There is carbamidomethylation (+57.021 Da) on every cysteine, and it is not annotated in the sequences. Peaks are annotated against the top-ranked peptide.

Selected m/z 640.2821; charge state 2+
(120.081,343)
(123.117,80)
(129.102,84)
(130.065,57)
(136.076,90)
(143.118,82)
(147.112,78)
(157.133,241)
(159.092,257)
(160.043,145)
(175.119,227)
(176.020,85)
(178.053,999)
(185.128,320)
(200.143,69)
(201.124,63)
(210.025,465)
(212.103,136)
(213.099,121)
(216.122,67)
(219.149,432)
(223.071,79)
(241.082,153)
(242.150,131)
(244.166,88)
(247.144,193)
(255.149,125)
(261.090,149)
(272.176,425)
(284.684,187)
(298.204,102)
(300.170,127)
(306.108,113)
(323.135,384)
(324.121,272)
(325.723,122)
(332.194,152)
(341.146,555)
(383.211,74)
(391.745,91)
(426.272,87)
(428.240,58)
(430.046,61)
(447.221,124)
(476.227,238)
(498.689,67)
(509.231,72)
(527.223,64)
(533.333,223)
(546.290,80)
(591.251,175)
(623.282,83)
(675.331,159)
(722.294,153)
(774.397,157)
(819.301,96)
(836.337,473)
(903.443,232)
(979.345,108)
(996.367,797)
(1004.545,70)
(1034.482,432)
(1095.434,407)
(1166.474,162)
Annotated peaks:
157.133: a2
159.092: Imm-W
175.119: y1
185.128: b2
476.227: y3
498.689: y7++
591.251: y4
722.294: y5
836.337: y6
979.345: y7-NH3
996.367: y7
1095.434: y8
1166.474: y9
First choice: LAVCNMDWDR 99%
Modifications: only the fixed ones
Calculated mass: 1278.5485 Da
Mass error: +0.9 ppm
Bonds covered: 8 of 9
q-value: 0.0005
From protein: ESF1 homolog (Esf1, Q3V1V3)
Neutral mass: 1278.550 Da
Residues the ladder does not order: W8-D9

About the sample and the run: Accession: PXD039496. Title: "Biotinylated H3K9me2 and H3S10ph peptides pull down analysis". Sample organism: Mus musculus. Sample details: strain: EGFP-SSC cell line; material: spermatogonial stem cell lysate; treatment: H3K9me2 peptide bait; time: 48 h differentiation co-culture; extract: biotin-streptavidin peptide pull-down, on-bead digest. Peptides were generated by digestion with trypsin. Recorded on Orbitrap Fusion Lumos. These are deconvoluted peaks, so an ion of higher charge, the precursor included, can appear at its 1+ m/z.